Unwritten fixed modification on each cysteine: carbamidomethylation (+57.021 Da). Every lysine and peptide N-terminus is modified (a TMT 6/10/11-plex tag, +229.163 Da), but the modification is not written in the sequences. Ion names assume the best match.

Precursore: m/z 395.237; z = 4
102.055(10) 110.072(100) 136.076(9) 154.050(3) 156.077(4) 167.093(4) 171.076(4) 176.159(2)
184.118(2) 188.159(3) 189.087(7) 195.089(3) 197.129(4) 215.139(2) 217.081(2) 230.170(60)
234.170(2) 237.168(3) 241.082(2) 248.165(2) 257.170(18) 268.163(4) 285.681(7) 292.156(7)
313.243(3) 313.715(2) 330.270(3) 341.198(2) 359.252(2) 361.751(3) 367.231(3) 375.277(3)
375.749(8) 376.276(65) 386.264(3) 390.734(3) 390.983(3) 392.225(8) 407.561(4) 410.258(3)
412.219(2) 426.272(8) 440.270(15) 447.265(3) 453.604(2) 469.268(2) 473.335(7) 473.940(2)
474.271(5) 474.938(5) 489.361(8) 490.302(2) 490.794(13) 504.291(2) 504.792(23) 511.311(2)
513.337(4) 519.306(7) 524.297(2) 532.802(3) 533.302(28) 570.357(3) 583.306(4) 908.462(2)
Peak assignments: [(110.072, "H immonium"), (376.276, "y1"), (230.170, "tag ion"), (533.302, "b5^2"), (504.792, "b4^2"), (257.170, "y2^2"), (440.270, "b3^2"), (102.055, "E immonium"), (136.076, "Y immonium"), (375.749, "b2^2"), (285.681, "y3^2"), (167.093, "GH-CO internal"), (513.337, "y2"), (390.734, "prec-H2O^4"), (570.357, "y3"), (195.089, "GH internal"), (390.983, "prec-NH3^4"), (524.297, "b5-H2O^2"), (341.198, "y4-H2O^2"), (359.252, "y1-NH3")]
Assignment: YKEEGHK, 98%
Mods: only the fixed ones
Formula: C63[13C]12H119N14[15N]3O19
Calculated mass: 1576.9182 Da
Explained intensity: 69%

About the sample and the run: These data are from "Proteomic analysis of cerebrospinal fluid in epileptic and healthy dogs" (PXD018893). The origin of the sample is Canis lupus familiaris. Recorded for this sample: material: cerebrospinal fluid. Digestion of the proteins employed trypsin. The experiment used Q Exactive Plus as its mass spectrometer.